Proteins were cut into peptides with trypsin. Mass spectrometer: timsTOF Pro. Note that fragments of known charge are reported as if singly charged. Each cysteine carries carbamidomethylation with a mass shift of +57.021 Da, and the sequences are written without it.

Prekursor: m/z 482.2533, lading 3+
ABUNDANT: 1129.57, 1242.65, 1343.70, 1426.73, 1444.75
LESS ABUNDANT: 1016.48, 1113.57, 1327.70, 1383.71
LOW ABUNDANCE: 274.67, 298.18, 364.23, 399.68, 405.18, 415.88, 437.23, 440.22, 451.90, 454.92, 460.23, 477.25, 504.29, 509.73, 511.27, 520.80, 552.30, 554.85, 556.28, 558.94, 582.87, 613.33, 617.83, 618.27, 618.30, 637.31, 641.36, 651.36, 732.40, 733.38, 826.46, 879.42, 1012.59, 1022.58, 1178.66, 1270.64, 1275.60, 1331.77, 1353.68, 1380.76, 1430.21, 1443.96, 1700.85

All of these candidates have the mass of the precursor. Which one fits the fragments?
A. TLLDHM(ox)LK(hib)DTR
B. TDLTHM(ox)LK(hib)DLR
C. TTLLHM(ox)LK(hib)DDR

Select C (TTLLHM(ox)LK(hib)DDR).

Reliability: 90%
Labelled peaks:
405.18 → y3
732.40 → y5
879.42 → y6
440.22 → y6++
1016.48 → y7
1129.57 → y8
1242.65 → y9
1343.70 → y10
826.46 → b7
520.80 → b8++
1270.64 → b10
556.28 → y8-H2O++
1178.66 → y9-CH4SO
613.33 → y9-NH3++
298.18 → b3-H2O
274.67 → b5-H2O++
1022.58 → b8-H2O
1444.75 → parent
511.27 → internal LLHM(ox)